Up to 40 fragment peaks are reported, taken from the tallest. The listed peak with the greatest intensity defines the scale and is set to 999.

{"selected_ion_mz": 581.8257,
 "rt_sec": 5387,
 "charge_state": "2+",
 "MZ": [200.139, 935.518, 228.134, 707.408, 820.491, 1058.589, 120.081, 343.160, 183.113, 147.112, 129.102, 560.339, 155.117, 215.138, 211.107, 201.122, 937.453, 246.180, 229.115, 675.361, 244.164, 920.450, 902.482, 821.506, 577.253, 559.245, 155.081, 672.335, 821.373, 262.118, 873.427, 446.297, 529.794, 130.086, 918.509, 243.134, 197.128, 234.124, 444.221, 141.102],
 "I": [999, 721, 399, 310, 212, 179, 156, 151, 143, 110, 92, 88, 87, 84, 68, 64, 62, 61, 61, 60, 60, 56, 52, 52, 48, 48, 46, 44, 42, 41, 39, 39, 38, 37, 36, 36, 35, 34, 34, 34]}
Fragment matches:
y1 +K 147.112
y2 +V 246.180
y4 +SI 446.297
y5 +N 560.339
y6 +F 707.408
y7 +I 820.491
y8 +D 935.518
b2 +NL 228.134
b3 +D 343.160
y1-H2O 129.102
y1-NH3 130.086
b2-NH3 211.107
a2 200.139
internal SI-H2O 183.113
internal SI 201.122
internal LD 229.115
internal FN-CO 234.124
internal FN 262.118
immonium F 120.081
Best candidate: NLDIFNSIVK (99%)
Modifications: none
Formula: C53H87N13O16
Cleavages seen: 7 of 9
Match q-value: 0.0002
Measured neutral mass: 1161.637 Da
Residues whose order the peaks leave open: N1-L2, S7-I8

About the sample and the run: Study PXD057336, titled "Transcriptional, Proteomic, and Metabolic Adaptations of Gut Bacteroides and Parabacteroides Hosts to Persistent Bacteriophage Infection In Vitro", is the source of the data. Digestion: trypsin. Measured on Orbitrap Exploris 480 (HCD).